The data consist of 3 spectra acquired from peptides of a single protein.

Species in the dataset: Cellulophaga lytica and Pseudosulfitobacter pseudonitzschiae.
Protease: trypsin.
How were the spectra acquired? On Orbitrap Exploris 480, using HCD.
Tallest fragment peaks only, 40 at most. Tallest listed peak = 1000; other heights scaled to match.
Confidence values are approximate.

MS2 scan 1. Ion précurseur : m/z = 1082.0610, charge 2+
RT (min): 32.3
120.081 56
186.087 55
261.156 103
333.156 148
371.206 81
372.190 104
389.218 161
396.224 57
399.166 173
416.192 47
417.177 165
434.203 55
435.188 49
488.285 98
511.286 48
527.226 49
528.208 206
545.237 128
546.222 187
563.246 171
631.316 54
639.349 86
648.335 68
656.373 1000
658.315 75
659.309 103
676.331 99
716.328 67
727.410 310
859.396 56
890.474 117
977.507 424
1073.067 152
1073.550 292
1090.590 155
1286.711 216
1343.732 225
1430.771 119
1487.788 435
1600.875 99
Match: QGFTEIGSGPVISYAPAVQNK
Estimated confidence: firm
Assigned peaks: Imm-F (120.081); b2 (186.087); y2 (261.156); b3 (333.156); y3-H2O (371.206); y3-NH3 (372.190); y3 (389.218); int(PAVQ) (396.224); b4-H2O (416.192); b4-NH3 (417.177); b4 (434.203); int(GFTE) (435.188); y4 (488.285); b5-H2O (545.237); b5-NH3 (546.222); b5 (563.246); y6-NH3 (639.349); a6 (648.335); y6 (656.373); b6-H2O (658.315); b6-NH3 (659.309); b6 (676.331); b7-NH3 (716.328); y7 (727.410); b9-H2O (859.396); y8 (890.474); y9 (977.507); prec-NH3++ (1073.550); y10 (1090.590); y12 (1286.711); y13 (1343.732); y14 (1430.771); y15 (1487.788); y16 (1600.875)

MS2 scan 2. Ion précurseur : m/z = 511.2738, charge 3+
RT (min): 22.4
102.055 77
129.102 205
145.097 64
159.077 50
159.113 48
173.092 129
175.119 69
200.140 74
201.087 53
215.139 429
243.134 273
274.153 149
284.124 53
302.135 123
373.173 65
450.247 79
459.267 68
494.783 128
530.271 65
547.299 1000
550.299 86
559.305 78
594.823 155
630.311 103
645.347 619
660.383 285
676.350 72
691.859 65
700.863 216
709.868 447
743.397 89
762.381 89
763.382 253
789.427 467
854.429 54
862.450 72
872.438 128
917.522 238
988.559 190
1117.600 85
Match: IETAEAKEIPFQR
Estimated confidence: good
Assigned peaks: Imm-E (102.055); int(TA-CO) (145.097); int(TA) (173.092); y1 (175.119); int(AK) (200.140); int(AE) (201.087); a2 (215.139); b2 (243.134); y4++ (274.153); int(ETA-H2O) (284.124); int(ETA) (302.135); int(TAEA) (373.173); y3 (450.247); y7++ (459.267); y8++ (494.783); y4-NH3 (530.271); y4 (547.299); y9-H2O++ (550.299); y9++ (559.305); y10++ (594.823); y11++ (645.347); y5 (660.383); y12-H2O++ (700.863); y12++ (709.868); b7 (743.397); y6 (789.427); b8-H2O (854.429); b8 (872.438); y7 (917.522); y8 (988.559); y9 (1117.600)

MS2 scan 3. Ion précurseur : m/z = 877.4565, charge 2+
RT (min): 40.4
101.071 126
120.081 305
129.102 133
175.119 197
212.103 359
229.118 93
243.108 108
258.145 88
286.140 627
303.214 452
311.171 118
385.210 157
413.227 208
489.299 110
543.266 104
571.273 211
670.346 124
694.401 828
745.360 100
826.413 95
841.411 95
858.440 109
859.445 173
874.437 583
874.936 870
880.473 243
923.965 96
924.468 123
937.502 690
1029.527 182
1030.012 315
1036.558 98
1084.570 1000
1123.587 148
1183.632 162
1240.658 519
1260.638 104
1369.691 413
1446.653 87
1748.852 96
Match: N[Deamidated]GIVEGVFGWPAIHTR
Estimated confidence: good
Assigned peaks: Imm-F (120.081); y1 (175.119); int(VE) (229.118); a3 (258.145); b3 (286.140); b4 (385.210); y3 (413.227); b6 (571.273); b7 (670.346); y6 (694.401); b9 (874.437); y7 (880.473); y8 (937.502); y9 (1084.570); y10 (1183.632); y11 (1240.658); y12 (1369.691)

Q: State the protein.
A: Cellulase (Celly_0304, F0RHN0, Cellulophaga lytica).

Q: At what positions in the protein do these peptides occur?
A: NGIVEGVFGWPAIHTR (112-127), QGFTEIGSGPVISYAPAVQNK (255-275), IETAEAKEIPFQR (281-293).

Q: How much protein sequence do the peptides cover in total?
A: Together they cover 50 out of 362 residues (14%).